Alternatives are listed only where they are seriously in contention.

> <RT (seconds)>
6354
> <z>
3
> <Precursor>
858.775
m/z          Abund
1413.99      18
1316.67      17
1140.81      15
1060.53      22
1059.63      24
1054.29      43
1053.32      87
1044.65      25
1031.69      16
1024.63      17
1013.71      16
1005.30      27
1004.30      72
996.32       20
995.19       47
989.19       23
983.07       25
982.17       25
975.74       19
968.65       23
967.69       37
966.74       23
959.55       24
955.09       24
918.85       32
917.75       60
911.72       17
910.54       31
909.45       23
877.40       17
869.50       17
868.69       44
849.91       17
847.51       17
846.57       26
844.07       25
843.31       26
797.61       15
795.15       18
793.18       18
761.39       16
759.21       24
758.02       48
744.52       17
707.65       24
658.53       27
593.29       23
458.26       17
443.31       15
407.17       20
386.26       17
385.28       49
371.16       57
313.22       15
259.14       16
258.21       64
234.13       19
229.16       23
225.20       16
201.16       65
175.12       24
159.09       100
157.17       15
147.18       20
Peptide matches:
1. LAWVGDVFTATPAEPRPLTS[+79.9663]PLR, probability 0.90
Backbone bonds with an ion: 10 of 22
Taxon: Homo sapiens
Interpreted peaks: 175.12 -> y1, 385.28 -> y3, 1316.67 -> y11, 707.65 -> y12^2, 758.02 -> y13^2, 917.75 -> y16^2, 1024.63 -> y18^2, 1053.32 -> y19^2, 797.61 -> y21^3, 371.16 -> b3, 744.52 -> y14-98^2, 795.15 -> y15-98^2, 868.69 -> y16-98^2, 975.74 -> y18-98^2, 1004.30 -> y19-98^2, 157.17 -> a2 or y1-18, 159.09 -> imm(W), 386.26 -> y3+i

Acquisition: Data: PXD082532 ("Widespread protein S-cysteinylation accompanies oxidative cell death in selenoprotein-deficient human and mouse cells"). Species listed for the study: Homo sapiens and Mus musculus. Experimental condition: extract: in-gel tryptic digest. Digestion protease: trypsin. Acquisition: HCD on Orbitrap Fusion Lumos. Low-resolution MS/MS; allow 0.5 m/z on fragment masses.